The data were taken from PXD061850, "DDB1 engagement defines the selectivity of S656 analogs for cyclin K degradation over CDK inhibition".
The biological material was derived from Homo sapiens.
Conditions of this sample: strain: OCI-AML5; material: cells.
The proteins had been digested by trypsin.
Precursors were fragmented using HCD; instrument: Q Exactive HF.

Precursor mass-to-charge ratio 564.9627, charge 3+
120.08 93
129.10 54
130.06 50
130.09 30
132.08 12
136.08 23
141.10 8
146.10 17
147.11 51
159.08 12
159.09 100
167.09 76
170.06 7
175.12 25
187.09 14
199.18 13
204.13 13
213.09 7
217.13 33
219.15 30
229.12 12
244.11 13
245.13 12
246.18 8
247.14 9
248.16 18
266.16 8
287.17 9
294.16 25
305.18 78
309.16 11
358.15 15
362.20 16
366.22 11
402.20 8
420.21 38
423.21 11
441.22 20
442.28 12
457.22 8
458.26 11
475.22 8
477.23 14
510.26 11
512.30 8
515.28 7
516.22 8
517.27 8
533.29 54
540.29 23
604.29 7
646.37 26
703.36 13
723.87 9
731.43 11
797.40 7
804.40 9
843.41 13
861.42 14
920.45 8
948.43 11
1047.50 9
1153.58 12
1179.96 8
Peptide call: VFVH(+57.02)YTGWLLDGTK
Certainty: 0.70
Matched peaks:
m/z 159.09: imm(W)
m/z 120.08: imm(F)
m/z 305.18: y3
m/z 533.29: y5
m/z 129.10: y1-H2O
m/z 147.11: y1
m/z 420.21: y4
m/z 219.15: a2
m/z 130.09: y1-NH3
m/z 646.37: y6
m/z 294.16: internal VH(+57.02)
m/z 136.08: imm(Y)
m/z 540.29: b4
m/z 441.22: internal FVH(+57.02)
m/z 248.16: y2
m/z 358.15: internal H(+57.02)Y
m/z 861.42: b7
m/z 703.36: b5
m/z 244.11: internal GW
m/z 843.41: b7-H2O
m/z 1153.58: y10
m/z 159.08: internal TG
m/z 229.12: internal LD
m/z 287.17: y3-H2O
m/z 1047.50: b8
m/z 723.87: y12^2
m/z 804.40: b6
m/z 247.14: b2
m/z 402.20: y4-H2O
m/z 512.30: a4
m/z 516.22: internal H(+57.02)YTG
m/z 457.22: internal VH(+57.02)Y
m/z 266.16: internal VH(+57.02)-CO
m/z 604.29: internal FVH(+57.02)Y
m/z 515.28: y5-H2O
m/z 797.40: y13^2